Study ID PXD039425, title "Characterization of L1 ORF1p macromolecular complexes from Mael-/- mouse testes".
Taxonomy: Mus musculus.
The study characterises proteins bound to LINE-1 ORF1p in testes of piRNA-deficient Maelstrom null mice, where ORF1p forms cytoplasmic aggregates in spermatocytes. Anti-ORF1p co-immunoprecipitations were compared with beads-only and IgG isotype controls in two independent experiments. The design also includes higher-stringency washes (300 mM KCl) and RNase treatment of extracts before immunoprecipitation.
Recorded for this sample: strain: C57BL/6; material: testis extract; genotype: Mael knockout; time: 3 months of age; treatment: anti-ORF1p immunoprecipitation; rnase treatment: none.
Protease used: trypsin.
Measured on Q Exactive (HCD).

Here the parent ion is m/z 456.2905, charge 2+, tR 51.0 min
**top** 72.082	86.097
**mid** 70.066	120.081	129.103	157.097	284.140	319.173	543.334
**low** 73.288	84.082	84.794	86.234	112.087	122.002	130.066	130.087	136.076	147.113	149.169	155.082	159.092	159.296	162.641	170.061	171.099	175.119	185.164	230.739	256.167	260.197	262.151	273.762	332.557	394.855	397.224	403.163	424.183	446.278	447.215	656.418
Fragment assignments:
147.113  y1 +K
260.197  y2 +I
446.278  y3 +W
543.334  y4 +P
656.418  y5 +L
157.097  b2 +VG
256.167  b3 +V
130.087  y1-NH3
129.103  a2
284.140  internal PW
397.224  internal LPW
70.066  imm. P
72.082  imm. V
84.082  imm. K-NH3
86.097  imm. L/I
159.092  imm. W
Putative IDs:
* VGVLPWIK, 0.99
Chemical formula: C46H74N10O9
Mass error: +2.7 ppm
Intensity explained: 69%
Backbone bonds with an ion: 6 of 7
Protein: Acrosomal protein KIAA1210 (Kiaa1210, E9Q0C6)
Protein positions: 406-413
Taxon: Mus musculus
Measured neutral mass: 910.566 Da
Order taken from the database: V1-G2